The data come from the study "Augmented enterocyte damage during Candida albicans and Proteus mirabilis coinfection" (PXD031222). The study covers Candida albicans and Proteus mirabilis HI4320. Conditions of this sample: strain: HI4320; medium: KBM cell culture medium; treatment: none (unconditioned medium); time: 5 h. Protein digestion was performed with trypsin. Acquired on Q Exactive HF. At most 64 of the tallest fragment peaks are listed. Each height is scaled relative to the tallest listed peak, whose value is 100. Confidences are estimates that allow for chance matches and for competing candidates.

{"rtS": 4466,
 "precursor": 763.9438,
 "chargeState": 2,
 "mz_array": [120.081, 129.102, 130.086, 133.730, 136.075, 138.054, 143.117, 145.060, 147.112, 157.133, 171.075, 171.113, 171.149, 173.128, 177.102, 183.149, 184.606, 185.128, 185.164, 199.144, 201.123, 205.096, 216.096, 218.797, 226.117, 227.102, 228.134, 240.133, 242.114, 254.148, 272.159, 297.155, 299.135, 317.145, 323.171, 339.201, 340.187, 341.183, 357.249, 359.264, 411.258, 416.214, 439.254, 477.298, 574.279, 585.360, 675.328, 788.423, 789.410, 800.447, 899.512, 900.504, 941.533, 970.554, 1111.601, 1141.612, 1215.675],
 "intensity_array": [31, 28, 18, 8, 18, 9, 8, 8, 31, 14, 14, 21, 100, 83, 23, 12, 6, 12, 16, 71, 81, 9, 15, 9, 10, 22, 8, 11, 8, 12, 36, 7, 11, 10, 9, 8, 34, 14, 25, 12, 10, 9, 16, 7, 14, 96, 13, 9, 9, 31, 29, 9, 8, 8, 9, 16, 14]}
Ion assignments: y1-H2O (129.102), y1-NH3 (130.086), y1 (147.112), a2 (171.149), b2 (199.144), internal-TAV-H2O (254.148), internal-TAV (272.159), internal-GSTA (317.145), internal-PEL (340.187), y3 (359.264), internal-PELV (439.254), y5 (585.360), y7 (800.447), y8 (899.512), y9 (970.554), y11-NH3 (1141.612)
Likeliest peptide: VVIGSTAVSQPELVK
Confidence: 99%
Alternatives: nothing close
PTMs: none
Chemical formula: C68H119N17O22
Precursor error: +1.0 ppm
Bond coverage: 7 of 14
Source protein: 1-(5-phosphoribosyl)-5-[(5-phosphoribosylamino)methylideneamino] imidazole-4-carboxamide isomerase (hisA, B4ESZ9)
Position in protein: 99-113
Residues whose order the peaks leave open: I3-T6, S9-Q10, P11-E12, L13-V14